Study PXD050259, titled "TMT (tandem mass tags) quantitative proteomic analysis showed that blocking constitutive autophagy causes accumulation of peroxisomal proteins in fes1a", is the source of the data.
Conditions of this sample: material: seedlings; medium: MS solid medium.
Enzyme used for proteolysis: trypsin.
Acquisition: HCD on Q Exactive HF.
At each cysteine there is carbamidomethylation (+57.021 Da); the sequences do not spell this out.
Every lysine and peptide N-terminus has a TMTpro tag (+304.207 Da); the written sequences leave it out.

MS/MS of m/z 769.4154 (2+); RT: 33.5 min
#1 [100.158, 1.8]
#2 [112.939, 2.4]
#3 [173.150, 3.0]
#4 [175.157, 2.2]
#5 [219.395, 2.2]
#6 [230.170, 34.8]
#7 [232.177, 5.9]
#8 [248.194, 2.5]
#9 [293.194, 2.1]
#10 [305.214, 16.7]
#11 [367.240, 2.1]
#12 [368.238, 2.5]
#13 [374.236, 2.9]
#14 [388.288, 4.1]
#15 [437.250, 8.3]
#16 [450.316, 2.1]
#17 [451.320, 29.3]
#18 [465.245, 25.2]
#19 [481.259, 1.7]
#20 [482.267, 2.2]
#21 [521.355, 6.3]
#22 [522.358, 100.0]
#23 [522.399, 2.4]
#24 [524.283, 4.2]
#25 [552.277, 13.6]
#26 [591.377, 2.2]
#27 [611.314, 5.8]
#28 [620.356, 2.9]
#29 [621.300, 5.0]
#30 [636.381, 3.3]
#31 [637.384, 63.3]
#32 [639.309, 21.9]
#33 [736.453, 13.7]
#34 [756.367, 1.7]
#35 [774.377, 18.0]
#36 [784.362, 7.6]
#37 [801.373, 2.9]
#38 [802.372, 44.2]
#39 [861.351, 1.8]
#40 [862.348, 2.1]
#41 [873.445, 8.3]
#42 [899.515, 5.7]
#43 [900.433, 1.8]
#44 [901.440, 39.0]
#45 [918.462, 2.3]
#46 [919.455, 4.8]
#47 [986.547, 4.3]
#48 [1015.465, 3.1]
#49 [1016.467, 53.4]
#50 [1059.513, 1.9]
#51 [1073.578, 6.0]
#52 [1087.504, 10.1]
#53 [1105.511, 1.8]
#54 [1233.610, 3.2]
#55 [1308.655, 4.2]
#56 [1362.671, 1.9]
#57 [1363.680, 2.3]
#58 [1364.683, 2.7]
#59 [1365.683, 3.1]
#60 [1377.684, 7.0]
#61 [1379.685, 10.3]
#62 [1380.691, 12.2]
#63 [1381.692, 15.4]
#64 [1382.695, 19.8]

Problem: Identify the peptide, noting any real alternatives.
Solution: CSSYVN(deam)AK [very strong]

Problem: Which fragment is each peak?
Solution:
305.214	tag ion
437.250	a1
451.320	y1
465.245	b1
522.358	y2
524.283	a2
552.277	b2
611.314	a3
620.356	y3-NH3
621.300	b3-H2O
637.384	y3
639.309	b3
736.453	y4
774.377	a4
784.362	b4-H2O
802.372	b4
873.445	a5
899.515	y5
901.440	b5
986.547	y6
1016.467	b6
1059.513	a7
1073.578	y7
1087.504	b7

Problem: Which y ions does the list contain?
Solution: y1, y2, y3, y4, y5, y6 and y7.

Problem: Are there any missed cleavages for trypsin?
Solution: Zero.

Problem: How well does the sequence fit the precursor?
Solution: Error +3.8 ppm vs. calculated m/z 769.4124.

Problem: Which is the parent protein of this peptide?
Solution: Beta-glucosidase 23 (BGLU23, Q9SR37), residues 222 to 229; number of other genes with the same peptide: 2.